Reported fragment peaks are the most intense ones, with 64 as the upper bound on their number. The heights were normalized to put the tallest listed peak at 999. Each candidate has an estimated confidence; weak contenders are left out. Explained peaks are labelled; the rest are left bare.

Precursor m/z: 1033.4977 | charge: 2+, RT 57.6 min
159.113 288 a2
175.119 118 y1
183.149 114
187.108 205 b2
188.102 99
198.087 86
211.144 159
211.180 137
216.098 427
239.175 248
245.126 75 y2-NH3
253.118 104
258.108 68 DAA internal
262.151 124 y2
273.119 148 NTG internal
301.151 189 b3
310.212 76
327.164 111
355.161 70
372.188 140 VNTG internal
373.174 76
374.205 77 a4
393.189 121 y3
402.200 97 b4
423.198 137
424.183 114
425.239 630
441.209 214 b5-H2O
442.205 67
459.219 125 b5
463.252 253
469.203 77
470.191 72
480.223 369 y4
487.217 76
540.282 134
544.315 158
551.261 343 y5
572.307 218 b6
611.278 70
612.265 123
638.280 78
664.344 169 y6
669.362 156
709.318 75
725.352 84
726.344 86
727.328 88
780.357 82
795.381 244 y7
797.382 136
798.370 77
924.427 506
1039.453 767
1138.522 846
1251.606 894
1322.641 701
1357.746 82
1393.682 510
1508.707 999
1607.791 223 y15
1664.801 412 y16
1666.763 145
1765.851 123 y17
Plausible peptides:
  SVNTGLDAALVDDMLASMSR (0.90)
  SVNTGLDAAVLDDMLASMSR (0.05)
Theoretical neutral mass: 2064.9820 Da; Precursor error: -0.6 ppm; Intensity explained: 29%; Backbone bonds with an ion: 12 of 19; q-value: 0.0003; Order not shown by the fragments: S1-V2, D7-D13

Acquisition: The sample was digested using trypsin. The data come from Q Exactive.